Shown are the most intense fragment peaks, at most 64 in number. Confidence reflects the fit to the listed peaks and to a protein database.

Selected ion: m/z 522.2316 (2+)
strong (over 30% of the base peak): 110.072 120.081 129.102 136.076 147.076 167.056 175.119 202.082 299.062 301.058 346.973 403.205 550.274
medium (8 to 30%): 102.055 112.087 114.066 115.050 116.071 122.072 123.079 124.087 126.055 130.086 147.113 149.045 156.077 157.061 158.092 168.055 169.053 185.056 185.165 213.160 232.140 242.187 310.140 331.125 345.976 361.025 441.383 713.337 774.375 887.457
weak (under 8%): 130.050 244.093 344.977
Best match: (+57.02)-GSEYFGNGR 80%
Neutral mass: 1042.449 Da
Fragment annotation:
102.055 → immonium E
112.087 → immonium R-NH3
115.050 → b1
120.081 → immonium F
136.076 → immonium Y
158.092 → y1-NH3
175.119 → y1
202.082 → b2
232.140 → y2
331.125 → b3
403.205 → y4
550.274 → y5
713.337 → y6

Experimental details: The biological material was derived from Rattus norvegicus. The protease used was trypsin.